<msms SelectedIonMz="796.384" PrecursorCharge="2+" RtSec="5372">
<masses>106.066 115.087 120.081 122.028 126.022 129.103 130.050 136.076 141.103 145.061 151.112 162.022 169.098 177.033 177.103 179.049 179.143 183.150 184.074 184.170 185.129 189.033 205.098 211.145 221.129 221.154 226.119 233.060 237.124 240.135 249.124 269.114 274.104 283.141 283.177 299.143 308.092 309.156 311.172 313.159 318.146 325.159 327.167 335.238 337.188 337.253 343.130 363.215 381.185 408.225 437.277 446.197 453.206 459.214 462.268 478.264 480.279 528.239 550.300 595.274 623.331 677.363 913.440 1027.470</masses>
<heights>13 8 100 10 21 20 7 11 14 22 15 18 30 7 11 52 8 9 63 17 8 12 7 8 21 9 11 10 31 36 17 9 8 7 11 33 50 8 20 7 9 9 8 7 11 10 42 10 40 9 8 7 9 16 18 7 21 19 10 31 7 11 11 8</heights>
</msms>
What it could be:
* AAPAPAAGPGQMSFTFA (90%)
Bonds covered: 5 of 16; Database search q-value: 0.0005; Observed mass: 1590.753 Da
Fragment annotation:
120.081: Imm-F
240.135: b3
237.124: y2
311.172: b4
283.177: a4
550.300: b7
408.225: b5
115.087: a2

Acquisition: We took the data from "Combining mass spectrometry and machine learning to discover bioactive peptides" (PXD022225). Origin (species): Mus musculus. Conditions of this sample: material: liver; strain: C57BL/KS; genotype: Lepr db/+; health: lean control; time: age 15 weeks. Digestion enzyme: none used. Ions fragmented via HCD.